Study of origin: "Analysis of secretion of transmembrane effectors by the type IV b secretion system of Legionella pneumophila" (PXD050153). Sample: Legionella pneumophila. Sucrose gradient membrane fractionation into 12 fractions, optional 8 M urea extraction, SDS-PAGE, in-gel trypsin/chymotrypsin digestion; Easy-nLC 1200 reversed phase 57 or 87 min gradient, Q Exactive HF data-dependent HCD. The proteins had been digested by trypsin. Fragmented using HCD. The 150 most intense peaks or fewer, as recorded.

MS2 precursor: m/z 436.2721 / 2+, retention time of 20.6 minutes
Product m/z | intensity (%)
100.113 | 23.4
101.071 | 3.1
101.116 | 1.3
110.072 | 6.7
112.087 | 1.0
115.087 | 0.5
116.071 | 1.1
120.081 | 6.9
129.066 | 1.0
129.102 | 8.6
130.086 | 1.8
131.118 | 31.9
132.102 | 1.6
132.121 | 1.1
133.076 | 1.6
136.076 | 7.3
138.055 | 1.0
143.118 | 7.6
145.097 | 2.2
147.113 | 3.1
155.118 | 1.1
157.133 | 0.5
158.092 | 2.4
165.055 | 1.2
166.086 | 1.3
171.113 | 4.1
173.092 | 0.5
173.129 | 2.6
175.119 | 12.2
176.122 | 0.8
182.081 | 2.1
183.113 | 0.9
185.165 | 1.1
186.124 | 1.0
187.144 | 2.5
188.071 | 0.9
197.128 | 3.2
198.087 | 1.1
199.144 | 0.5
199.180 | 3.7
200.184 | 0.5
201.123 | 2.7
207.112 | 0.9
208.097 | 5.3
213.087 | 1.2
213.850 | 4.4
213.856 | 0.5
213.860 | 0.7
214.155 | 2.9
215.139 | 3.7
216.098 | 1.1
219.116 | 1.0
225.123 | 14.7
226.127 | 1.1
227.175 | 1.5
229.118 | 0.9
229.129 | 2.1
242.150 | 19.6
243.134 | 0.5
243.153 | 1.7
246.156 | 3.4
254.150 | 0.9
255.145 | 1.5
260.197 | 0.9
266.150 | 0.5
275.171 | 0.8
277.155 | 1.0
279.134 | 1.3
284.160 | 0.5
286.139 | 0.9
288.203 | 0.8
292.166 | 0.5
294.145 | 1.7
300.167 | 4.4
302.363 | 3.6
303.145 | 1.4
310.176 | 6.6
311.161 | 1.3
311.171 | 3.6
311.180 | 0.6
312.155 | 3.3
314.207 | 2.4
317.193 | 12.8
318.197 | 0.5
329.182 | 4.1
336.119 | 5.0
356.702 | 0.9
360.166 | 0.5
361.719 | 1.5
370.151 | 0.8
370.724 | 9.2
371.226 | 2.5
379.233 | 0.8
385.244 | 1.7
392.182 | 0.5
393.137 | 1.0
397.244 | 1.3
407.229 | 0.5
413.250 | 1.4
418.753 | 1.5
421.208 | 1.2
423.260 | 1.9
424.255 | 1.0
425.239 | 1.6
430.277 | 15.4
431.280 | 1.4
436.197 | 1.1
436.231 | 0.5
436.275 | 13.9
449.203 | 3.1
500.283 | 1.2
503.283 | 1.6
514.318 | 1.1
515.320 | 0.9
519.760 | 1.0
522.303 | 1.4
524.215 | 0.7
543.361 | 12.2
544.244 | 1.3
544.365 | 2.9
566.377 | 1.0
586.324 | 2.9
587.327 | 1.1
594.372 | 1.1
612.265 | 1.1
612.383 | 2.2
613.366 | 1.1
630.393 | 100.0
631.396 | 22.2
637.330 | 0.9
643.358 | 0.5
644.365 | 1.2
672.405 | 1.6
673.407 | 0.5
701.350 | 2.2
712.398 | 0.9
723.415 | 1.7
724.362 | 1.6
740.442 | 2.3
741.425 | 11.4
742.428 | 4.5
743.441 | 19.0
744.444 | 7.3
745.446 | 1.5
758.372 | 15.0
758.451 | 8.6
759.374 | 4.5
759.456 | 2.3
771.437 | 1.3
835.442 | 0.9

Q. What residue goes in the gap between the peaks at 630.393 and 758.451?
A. Difference 128.058, in line with glutamine (Q) (residue mass 128.059).

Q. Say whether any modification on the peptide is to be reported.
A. No modification to report.

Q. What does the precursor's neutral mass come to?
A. 870.530 Da, from (m/z − 1.00728) × 2.

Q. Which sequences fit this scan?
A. LQSLIAAR [0.99]

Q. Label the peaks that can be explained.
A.
175.12 → y1
246.16 → y2
317.19 → y3
430.28 → y4
543.36 → y5
630.39 → y6
758.45 → y7
242.15 → b2
329.18 → b3
158.09 → y1-NH3
229.13 → y2-NH3
300.17 → y3-NH3
413.25 → y4-NH3
612.38 → y6-H2O
613.37 → y6-NH3
740.44 → y7-H2O
741.43 → y7-NH3
370.72 → y7-H2O++
225.12 → b2-NH3
311.17 → b3-H2O
312.16 → b3-NH3
424.26 → b4-H2O
425.24 → b4-NH3
214.16 → a2
436.28 → prec++
173.13 → internal SL-CO
183.11 → internal SL-H2O
198.09 → internal QS-H2O
199.18 → internal LI-CO
201.12 → internal SL
216.10 → internal QS
227.18 → internal LI
314.21 → internal SLI
385.24 → internal SLIA
101.07 → imm. Q
112.09 → imm. R-NH3
176.12 → y1 isotope
200.18 → internal LI-CO isotope
226.13 → b2-NH3 isotope
243.15 → b2 isotope
318.20 → y3 isotope
371.23 → y7-H2O++ isotope
431.28 → y4 isotope
544.37 → y5 isotope
631.40 → y6 isotope
742.43 → y7-NH3 isotope
759.46 → y7 isotope

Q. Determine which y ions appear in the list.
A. y1, y2, y3, y4, y5, y6 and y7.

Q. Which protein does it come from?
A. Lpg2327 family Dot/Icm T4SS effector (JBJ86_05630, A0AAN5PIP4), residues 192 to 199 (not unique: other genes encoding it, 4).

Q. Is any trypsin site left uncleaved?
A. None were missed.